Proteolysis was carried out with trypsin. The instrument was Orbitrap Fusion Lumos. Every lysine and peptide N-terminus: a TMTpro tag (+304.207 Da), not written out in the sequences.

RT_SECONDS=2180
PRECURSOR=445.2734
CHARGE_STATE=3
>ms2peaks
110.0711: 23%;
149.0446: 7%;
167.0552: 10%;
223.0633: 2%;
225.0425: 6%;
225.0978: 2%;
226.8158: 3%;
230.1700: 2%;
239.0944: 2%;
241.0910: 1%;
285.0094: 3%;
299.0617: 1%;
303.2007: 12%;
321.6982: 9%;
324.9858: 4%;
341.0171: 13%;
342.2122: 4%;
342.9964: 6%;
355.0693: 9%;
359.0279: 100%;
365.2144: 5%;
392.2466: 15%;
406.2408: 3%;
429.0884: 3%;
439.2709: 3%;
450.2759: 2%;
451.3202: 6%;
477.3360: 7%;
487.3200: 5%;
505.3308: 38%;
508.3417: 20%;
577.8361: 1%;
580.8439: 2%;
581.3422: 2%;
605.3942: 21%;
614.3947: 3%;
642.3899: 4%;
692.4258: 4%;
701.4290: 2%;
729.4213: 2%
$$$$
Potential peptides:
  SLHSPGK | 0.99
Formula: C47[13C]14H102N12[15N]4O16
Calculated monoisotopic mass: 1332.8011 Da
Precursor error: -2.0 ppm
Explained intensity: 50%
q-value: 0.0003
Neutral mass: 1332.798 Da
Residues whose order the peaks leave open: none
Peak identities: 451.3202 (y1) | 508.3417 (y2) | 605.3942 (y3) | 303.2007 (y3²⁺) | 692.4258 (y4) | 392.2466 (b1) | 505.3308 (b2) | 642.3899 (b3) | 321.6982 (b3²⁺) | 729.4213 (b4) | 365.2144 (b4²⁺) | 406.2408 (y5-H2O²⁺) | 487.3200 (b2-H2O) | 477.3360 (a2) | 614.3947 (a3) | 701.4290 (a4) | 439.2709 (parent-H2O³⁺) | 225.0978 (int(HS)) | 110.0711 (imm. H)